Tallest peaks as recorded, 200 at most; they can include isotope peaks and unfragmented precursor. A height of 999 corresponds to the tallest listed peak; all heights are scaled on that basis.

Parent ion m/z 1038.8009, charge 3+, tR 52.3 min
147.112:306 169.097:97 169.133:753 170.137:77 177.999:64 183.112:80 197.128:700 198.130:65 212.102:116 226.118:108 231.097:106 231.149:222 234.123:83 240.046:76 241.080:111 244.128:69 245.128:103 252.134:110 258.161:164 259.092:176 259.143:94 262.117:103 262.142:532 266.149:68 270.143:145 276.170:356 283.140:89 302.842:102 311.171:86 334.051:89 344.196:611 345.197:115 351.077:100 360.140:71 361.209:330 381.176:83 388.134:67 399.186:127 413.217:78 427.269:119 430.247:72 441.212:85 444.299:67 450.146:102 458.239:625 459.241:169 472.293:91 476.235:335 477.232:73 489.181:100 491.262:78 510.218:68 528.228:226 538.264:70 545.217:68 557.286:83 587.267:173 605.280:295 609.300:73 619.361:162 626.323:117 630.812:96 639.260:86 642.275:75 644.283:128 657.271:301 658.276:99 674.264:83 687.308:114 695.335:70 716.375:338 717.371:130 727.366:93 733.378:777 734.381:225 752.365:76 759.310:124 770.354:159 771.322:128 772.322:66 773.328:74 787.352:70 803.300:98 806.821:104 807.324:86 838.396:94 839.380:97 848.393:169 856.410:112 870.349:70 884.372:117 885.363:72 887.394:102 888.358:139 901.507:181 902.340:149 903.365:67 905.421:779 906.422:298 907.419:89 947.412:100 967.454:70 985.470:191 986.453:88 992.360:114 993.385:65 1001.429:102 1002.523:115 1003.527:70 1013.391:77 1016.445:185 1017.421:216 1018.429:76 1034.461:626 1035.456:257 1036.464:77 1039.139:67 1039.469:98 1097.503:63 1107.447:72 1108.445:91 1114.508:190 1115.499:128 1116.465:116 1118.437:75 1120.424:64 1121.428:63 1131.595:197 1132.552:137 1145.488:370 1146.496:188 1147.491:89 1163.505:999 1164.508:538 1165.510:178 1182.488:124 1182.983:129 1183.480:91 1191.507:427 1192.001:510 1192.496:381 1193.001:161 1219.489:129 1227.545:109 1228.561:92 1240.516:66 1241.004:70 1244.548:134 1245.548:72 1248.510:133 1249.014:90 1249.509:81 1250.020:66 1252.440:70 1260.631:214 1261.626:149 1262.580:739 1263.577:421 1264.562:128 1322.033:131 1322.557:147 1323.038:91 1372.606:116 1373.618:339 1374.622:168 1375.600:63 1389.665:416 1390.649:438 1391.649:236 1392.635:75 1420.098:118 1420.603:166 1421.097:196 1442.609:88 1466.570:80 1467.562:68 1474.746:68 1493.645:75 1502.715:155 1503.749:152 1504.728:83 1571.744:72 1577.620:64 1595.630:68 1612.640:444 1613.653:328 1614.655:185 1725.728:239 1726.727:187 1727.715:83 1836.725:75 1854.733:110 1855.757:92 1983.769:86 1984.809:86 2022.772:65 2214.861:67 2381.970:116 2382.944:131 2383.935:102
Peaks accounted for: [(147.112, "y1"), (262.142, "y2"), (361.209, "y3"), (476.235, "y4"), (605.280, "y5"), (733.378, "y6"), (848.393, "y7"), (905.421, "y8"), (1034.461, "y9"), (1163.505, "y10"), (1262.580, "y11"), (1390.649, "y12"), (1612.640, "y13"), (806.821, "y13++"), (1725.728, "y14"), (1107.447, "y18++"), (2381.970, "y20"), (1248.510, "y21++"), (1322.033, "y22++"), (1420.098, "y24++"), (1493.645, "y25++"), (276.170, "b2"), (472.293, "b4"), (619.361, "b5"), (901.507, "b8"), (1002.523, "b9"), (1131.595, "b10"), (1260.631, "b11"), (630.812, "b11++"), (1389.665, "b12"), (695.335, "b12++"), (1191.507, "b20++"), (244.128, "y2-H2O"), (587.267, "y5-H2O"), (887.394, "y8-H2O"), (1016.445, "y9-H2O"), (1017.421, "y9-NH3"), (1145.488, "y10-H2O"), (1244.548, "y11-H2O"), (1372.606, "y12-H2O"), (1373.618, "y12-NH3"), (687.308, "y12-NH3++"), (1595.630, "y13-NH3"), (1836.725, "y15-H2O"), (258.161, "b2-H2O"), (259.143, "b2-NH3"), (716.375, "b6-NH3"), (557.286, "b10-H2O++"), (967.454, "b16-H2O++"), (1182.488, "b20-H2O++"), (444.299, "a4"), (169.097, "internal-PA"), (169.133, "internal-PV-CO"), (197.128, "internal-PV"), (212.102, "internal-NP"), (231.097, "internal-TE"), (234.123, "internal-FN-CO"), (241.080, "internal-EE-H2O"), (245.128, "internal-FP"), (252.134, "internal-PAT-H2O"), (259.092, "internal-EE"), (262.117, "internal-FN"), (270.143, "internal-PAT"), (283.140, "internal-NPA"), (344.196, "internal-FPV"), (351.077, "internal-C(cys)Q"), (360.140, "internal-TEE"), (388.134, "internal-EEE"), (399.186, "internal-PATE"), (450.146, "internal-C(cys)QV"), (458.239, "internal-PVFN"), (489.181, "internal-TEEE"), (491.262, "internal-FPVF"), (528.228, "internal-PATEE"), (657.271, "internal-PATEEE"), (170.137, "internal-PV-CO isotope"), (198.130, "internal-PV isotope"), (345.197, "internal-FPV isotope"), (459.241, "internal-PVFN isotope"), (658.276, "internal-PATEEE isotope"), (734.381, "y6 isotope"), (807.324, "y13++ isotope"), (906.422, "y8 isotope"), (907.419, "y8 2nd isotope"), (1003.527, "b9 isotope"), (1018.429, "y9-NH3 isotope"), (1035.456, "y9 isotope"), (1036.464, "y9 2nd isotope"), (1146.496, "y10-H2O isotope"), (1147.491, "y10-H2O 2nd isotope"), (1164.508, "y10 isotope"), (1165.510, "y10 2nd isotope"), (1182.983, "b20-H2O++ isotope"), (1183.480, "b20-H2O++ 2nd isotope"), (1192.001, "b20++ isotope"), (1192.496, "b20++ 2nd isotope"), (1193.001, "b20++ 3rd isotope"), (1245.548, "y11-H2O isotope"), (1249.014, "y21++ isotope"), (1249.509, "y21++ 2nd isotope"), (1250.020, "y21++ 3rd isotope"), (1261.626, "b11 isotope"), (1263.577, "y11 isotope"), (1374.622, "y12-NH3 isotope"), (1391.649, "y12 isotope"), (1420.603, "y24++ isotope"), (1421.097, "y24++ 2nd isotope"), (1613.653, "y13 isotope"), (1614.655, "y13 2nd isotope"), (1726.727, "y14 isotope")]
Assignment: KFPVFNPATEEELC(cys)QVEEGDKEDVDK
Confidence in the match: probable, 90%
Modifications: cysteinylation on C14; Precursor mass error: -1.2 ppm; Intensity explained: 74%; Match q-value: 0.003; Neutral mass: 3113.381 Da; Order not shown by the fragments: P3-V4, P7-A8

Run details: Sample from Homo sapiens. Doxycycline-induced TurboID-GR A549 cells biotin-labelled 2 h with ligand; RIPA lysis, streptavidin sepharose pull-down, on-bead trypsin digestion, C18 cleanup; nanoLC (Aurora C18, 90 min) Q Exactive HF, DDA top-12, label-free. Recorded for this sample: strain: A549; material: cells; extract: streptavidin pull-down of biotinylated proteins. Digestion was done with trypsin. The spectra come from Q Exactive HF, and fragmentation was by HCD.